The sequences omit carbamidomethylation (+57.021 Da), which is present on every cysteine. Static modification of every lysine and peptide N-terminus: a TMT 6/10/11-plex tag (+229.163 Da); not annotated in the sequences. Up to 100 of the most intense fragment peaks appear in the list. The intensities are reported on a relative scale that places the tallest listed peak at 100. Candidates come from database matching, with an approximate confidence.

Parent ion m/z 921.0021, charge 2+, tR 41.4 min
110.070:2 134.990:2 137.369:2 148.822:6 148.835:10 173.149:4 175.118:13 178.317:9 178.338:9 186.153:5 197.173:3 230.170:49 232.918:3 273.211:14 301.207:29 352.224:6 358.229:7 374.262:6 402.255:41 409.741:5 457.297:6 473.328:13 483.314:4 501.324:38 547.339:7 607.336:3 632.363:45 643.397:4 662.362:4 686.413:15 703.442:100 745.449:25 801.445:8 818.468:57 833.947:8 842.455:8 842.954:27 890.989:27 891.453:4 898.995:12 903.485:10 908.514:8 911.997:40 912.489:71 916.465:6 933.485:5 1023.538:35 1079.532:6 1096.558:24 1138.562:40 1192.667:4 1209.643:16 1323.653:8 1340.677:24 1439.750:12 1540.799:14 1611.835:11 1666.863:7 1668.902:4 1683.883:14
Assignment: ATVMLYDDGNKR
Reliability: near certain, 99%
Close rivals: nothing close
Calculated monoisotopic mass: 1839.9919 Da
Explained intensity: 77%
Bond coverage: 9 of 11
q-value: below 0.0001
Taxon: Homo sapiens
Order not shown by the fragments: G9-K11
Ions assigned: 175.12 (y1), 230.17 (intact tag), 273.21 (a1), 301.21 (b1), 374.26 (a2), 402.26 (b2), 473.33 (a3), 483.31 (b3-H2O), 501.32 (b3), 632.36 (b4), 686.41 (y4-NH3), 703.44 (y4), 745.45 (b5), 801.45 (y5-NH3), 818.47 (y5), 833.95 (b11++), 908.51 (b6), 912.00 (p-H2O++), 912.49 (p-NH3++), 916.47 (y6-NH3), 1023.54 (b7), 1079.53 (y7-NH3), 1096.56 (y7), 1138.56 (b8), 1209.64 (y8), 1323.65 (y9-NH3), 1340.68 (y9), 1439.75 (y10), 1540.80 (y11)

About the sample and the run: The sample analysed here came from Homo sapiens. Sample conditions: material: cultured cells. The protein sample was treated with trypsin for digestion. Fragment spectra were generated by HCD and measured on Orbitrap Fusion Lumos.